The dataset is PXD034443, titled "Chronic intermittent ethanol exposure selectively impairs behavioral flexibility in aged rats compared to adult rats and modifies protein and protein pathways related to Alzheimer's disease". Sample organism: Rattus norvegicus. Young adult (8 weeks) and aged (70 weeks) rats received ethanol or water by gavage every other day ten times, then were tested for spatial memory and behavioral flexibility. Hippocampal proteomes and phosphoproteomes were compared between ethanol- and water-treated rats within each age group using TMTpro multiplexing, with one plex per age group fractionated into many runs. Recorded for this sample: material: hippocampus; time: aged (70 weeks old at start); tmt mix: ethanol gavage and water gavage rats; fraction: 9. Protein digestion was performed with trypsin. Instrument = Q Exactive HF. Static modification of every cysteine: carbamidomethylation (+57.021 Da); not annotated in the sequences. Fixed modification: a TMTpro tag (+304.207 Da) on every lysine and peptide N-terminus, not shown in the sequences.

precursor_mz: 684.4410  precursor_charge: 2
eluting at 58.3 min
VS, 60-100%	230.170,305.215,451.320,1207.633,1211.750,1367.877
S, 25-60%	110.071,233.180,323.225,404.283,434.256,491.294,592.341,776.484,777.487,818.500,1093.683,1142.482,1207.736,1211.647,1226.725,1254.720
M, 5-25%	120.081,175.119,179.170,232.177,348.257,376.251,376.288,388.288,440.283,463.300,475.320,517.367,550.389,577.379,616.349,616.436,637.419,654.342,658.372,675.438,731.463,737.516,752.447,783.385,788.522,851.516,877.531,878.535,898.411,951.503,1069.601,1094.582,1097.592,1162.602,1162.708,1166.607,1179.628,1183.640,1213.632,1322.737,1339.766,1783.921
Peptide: VIVDSVK
Confidence: firm, 99%
PTMs: only the fixed ones | Chemical formula: C50[13C]14H112N10[15N]4O17 | Calculated mass: 1366.8681 Da | Mass error: -0.5 ppm | Backbone bonds with an ion: 6 of 6 | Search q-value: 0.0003 | Protein: Similar to TatD DNase domain containing 2 (Tatdn2, A6IBT8) | Residues: 287-293 | Organism: Rattus norvegicus | Order not fixed by the main ion series: none
Explained peaks: 305.215: intact tag, 376.288: a1, 404.283: b1, 451.320: y1, 517.367: b2, 550.389: y2, 616.436: b3, 637.419: y3, 675.438: p-H2O^2+, 731.463: b4, 752.447: y4, 818.500: b5, 851.516: y5, 1367.877: p